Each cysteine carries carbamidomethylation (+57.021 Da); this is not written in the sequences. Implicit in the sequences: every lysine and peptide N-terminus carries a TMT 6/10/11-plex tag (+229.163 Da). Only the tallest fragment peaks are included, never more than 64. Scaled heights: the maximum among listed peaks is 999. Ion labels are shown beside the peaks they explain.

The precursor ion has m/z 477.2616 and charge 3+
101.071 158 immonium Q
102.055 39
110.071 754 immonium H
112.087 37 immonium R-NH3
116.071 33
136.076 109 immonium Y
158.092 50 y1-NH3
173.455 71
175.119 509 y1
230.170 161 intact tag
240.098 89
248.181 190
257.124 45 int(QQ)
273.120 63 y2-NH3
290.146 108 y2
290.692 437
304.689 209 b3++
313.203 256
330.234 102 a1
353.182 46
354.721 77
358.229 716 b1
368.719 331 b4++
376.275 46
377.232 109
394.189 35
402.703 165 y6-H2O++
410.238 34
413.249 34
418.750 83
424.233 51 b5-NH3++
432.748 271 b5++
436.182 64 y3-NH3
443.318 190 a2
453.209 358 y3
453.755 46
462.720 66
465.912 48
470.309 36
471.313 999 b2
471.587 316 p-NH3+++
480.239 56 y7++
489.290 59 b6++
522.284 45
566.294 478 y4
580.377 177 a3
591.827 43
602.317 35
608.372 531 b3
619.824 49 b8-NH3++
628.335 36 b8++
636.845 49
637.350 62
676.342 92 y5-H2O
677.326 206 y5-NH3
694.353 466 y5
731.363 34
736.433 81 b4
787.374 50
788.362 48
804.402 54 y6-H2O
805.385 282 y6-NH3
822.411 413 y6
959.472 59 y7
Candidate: QIHQQLYDR - 99%
Modifications: only the fixed ones | Theoretical neutral mass: 1428.7677 Da | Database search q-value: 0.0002 | Protein: Tubulin-specific chaperone D (TBCD, Q9BTW9) | Position in protein: 657-665 | Protein's organism: Homo sapiens | Measured neutral mass: 1428.763 Da | Order not shown by the fragments: none

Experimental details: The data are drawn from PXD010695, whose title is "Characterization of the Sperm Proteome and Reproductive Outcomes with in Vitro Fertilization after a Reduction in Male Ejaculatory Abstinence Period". Organism: Homo sapiens. Sample conditions: material: sperm from semen; clinical group: normal. Protein digestion was performed with trypsin. Instrument = Orbitrap Fusion; fragmentation = HCD.